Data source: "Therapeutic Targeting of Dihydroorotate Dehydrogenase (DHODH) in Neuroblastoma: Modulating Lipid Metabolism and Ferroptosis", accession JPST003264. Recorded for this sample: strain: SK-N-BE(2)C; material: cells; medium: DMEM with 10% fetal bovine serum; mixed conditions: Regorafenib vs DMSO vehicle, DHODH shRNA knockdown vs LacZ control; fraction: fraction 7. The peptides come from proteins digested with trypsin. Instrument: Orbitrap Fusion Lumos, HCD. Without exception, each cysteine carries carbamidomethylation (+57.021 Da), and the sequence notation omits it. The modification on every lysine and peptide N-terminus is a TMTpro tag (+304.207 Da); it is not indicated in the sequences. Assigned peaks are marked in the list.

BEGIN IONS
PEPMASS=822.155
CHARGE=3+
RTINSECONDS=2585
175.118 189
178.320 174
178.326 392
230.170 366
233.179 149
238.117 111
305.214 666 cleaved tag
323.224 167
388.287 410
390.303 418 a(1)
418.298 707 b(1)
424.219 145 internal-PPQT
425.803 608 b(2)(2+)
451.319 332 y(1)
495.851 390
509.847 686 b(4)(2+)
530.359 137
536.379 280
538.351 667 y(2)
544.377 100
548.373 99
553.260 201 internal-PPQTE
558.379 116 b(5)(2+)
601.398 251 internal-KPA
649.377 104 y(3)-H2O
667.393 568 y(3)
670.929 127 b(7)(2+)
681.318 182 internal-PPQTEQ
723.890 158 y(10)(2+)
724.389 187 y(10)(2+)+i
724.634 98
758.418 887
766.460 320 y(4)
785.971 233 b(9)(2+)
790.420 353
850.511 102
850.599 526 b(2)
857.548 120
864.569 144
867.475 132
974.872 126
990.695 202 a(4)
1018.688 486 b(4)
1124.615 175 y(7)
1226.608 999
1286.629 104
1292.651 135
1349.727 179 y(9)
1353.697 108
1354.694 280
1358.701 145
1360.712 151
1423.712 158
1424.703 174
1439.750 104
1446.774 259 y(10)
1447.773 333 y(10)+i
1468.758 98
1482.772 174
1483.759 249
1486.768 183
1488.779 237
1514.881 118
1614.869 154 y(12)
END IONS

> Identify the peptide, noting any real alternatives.
IKPAPPQTEQVESK
Probability: 0.99

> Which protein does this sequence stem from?
WD repeat-containing protein 43 (WDR43, Q15061), residues 415 to 428.